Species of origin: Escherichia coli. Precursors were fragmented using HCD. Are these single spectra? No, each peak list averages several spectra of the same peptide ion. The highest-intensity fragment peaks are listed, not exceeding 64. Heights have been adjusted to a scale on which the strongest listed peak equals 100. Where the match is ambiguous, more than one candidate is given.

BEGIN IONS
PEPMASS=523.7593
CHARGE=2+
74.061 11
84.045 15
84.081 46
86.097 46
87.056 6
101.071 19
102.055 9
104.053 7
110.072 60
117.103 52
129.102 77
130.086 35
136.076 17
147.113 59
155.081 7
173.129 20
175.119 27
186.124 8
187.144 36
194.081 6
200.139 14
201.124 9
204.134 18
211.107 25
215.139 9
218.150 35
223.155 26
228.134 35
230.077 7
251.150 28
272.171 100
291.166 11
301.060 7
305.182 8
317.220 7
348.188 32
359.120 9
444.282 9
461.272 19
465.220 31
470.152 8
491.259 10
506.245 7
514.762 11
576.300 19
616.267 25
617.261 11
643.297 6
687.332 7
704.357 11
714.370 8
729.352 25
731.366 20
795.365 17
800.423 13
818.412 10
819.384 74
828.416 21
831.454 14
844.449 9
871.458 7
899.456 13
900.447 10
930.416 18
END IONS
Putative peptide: VQN[Deamidated]QDLGSGK, probability 0.99
Mods: deamidation on N3
Formula: C42H71N13O18
Calculated mass: 1045.5040 Da
Share of listed intensity explained: 46%
Protein: Protein YdgA (ydgA, P77804)
Location: 285-294
Species: Escherichia coli
Stretches of unproven order: V1-Q2
Assigned peaks: 147.113 is y1 | 204.134 is y2 | 291.166 is y3 | 348.188 is y4 | 461.272 is y5 | 576.300 is y6 | 704.357 is y7 | 819.384 is y8 | 228.134 is b2 | 129.102 is y1-H2O | 130.086 is y1-NH3 | 186.124 is y2-H2O | 687.332 is y7-NH3 | 930.416 is y9-NH3 | 465.220 is y9-H2O 2+ | 211.107 is b2-NH3 | 200.139 is a2 | 359.120 is internal-N[Deamidated]QD | 84.045 is imm. Q-NH3 | 84.081 is imm. K-NH3 | 86.097 is imm. L/I | 101.071 is imm. Q